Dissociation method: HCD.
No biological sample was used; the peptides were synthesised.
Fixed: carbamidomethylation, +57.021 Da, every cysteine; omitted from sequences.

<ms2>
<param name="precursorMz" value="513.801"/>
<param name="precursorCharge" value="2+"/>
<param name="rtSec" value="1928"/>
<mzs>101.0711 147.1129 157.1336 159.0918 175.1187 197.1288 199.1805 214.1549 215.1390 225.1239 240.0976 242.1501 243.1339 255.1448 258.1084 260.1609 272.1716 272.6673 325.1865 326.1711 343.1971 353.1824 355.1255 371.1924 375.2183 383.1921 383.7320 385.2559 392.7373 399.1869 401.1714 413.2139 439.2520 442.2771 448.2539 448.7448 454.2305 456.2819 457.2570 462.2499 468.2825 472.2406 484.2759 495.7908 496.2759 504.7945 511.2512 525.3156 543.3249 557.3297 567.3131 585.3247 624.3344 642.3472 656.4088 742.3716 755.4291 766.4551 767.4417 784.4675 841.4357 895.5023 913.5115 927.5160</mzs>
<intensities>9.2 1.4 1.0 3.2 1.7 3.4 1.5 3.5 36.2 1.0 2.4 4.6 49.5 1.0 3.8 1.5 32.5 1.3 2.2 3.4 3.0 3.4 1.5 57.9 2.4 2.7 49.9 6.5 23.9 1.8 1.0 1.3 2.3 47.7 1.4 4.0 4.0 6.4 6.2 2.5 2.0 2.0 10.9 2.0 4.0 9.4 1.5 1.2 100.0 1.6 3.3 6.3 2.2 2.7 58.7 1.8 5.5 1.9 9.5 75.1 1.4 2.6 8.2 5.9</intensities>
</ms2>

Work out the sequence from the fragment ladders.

The neutral mass is 1025.587 Da for the 2+ precursor at m/z 513.801.

Reading from the C-terminal end, the y series starts at water plus a proton (19.018):
y1 175.1187: +156.1009 = R
y2 272.1716: +97.0529 = P
y3 385.2559: +113.0843 = L/I
y4 442.2771: +57.0212 = G
y5 543.3249: +101.0478 = T
y6 656.4088: +113.0839 = L/I
y7 784.4675: +128.0587 = Q
y8 913.5115: +129.0440 = E
Intact peptide (MH+) less the final y ion: 113.08 = L/I

The b ions, taken from the N-terminus, build up from a proton (1.007):
b2 243.1339: +242.1266 = a gap that fits E + L/I, or K + N (order open)
b3 371.1924: +128.0585 = Q
b4 484.2759: +113.0835 = L/I
b5 585.3247: +101.0488 = T
b6 642.3472: +57.0225 = G
b7 755.4291: +113.0819 = L/I
Subtracting water and the last b ion from MH+: 253.16 = a gap that fits P + R (order open)

The peptide matched here is LEQITGLPR; its mass is calculated as 1025.587 Da. The mass differences alone cannot distinguish L from I.

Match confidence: secure
Peak annotations: y5 543.3249, y7 784.4675, y6 656.4088, b3 371.1924, y7-H2O(2+) 383.7320, b2 243.1339, y4 442.2771, a2 215.1390, y2 272.1716, y7(2+) 392.7373, b4 484.2759, y7-NH3 767.4417, parent-H2O(2+) 504.7945, Imm-Q 101.0711, y8 913.5115, y3 385.2559, a4 456.2819, b5 585.3247, y8(2+) 457.2570, b7 755.4291, internal QI 242.1501, y8-NH3(2+) 448.7448, internal EQ 258.1084, internal QI-CO 214.1549, b3-H2O 353.1824, b5-H2O 567.3131, a3 343.1971, b6 642.3472, y8-H2O 895.5023, internal EQ-H2O 240.0976, b6-H2O 624.3344, internal EQIT 472.2406, y7-H2O 766.4551, y1 175.1187, a5 557.3297, y8-H2O(2+) 448.2539, y5-H2O 525.3156, b2-H2O 225.1239, y2-NH3 255.1448